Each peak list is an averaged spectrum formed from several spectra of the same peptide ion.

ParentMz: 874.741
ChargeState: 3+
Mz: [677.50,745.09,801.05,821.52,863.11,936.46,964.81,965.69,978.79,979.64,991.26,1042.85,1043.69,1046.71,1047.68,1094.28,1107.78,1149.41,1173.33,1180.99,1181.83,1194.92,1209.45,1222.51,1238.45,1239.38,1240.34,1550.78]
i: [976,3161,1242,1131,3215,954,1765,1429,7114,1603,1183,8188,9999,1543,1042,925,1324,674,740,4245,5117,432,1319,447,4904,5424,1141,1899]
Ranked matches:
  (itraq8)-NEELAANYLLDHMHEFEDQ, fairly high, 90%
Chemical formula: C107[13C]7H168N29[15N]O39S
Explained intensity: 51%
Backbone bonds with an ion: 9 of 18
Species: Arabidopsis thaliana
Residues the ladder does not order: N1-E3, L4-N7, L9-D11, H12-H14
Fragment annotation:
677.50	b3
745.09	b16^3
964.81	y16-H2O^2 or y16-NH3^2
978.79	b14^2
1042.85	b15^2
1046.71	b7
1047.68	b7+i
1107.78	b16-H2O^2
1180.99	b17^2
1209.45	b8
1238.45	b18^2
1550.78	b11

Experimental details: organism=Arabidopsis thaliana. How were the ions fragmented? By CID. Expect fragment mass errors of up to 0.5 m/z.